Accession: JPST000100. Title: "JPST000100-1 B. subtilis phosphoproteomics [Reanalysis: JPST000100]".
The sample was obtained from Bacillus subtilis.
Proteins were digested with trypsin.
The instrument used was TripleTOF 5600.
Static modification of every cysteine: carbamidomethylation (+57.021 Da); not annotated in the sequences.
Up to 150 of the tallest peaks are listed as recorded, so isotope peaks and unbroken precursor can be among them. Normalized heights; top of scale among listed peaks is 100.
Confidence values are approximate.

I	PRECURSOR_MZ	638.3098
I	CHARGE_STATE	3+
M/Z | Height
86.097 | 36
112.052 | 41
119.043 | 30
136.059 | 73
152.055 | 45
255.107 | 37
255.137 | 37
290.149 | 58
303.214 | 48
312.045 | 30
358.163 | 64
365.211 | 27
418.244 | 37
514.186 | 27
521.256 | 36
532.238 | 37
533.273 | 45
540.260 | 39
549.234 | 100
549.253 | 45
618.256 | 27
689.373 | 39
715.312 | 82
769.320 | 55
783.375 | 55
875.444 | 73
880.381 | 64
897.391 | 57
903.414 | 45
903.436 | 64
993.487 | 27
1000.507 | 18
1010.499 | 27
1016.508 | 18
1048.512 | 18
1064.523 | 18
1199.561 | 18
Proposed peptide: DRYNPSVAINSYDDRK, fairly high, 90%
Modified residues: none; Molecular formula: C81H125N25O29; Calculated monoisotopic mass: 1911.9075 Da; Precursor error: +0.0 ppm; Backbone bonds with an ion: 7 of 15; Taxon: Bacillus subtilis
Interpreted peaks:
303.21: y2
418.24: y3
533.27: y4
783.38: y6
897.39: y7
1010.50: y8
549.23: b4
903.44: b8
1016.51: b9
880.38: y7-NH3
993.49: y8-NH3
1064.52: y9-NH3
255.11: b2-NH3
715.31: b6-H2O
358.16: b6-H2O++
1199.56: b11-H2O
875.44: a8
86.10: immonium L/I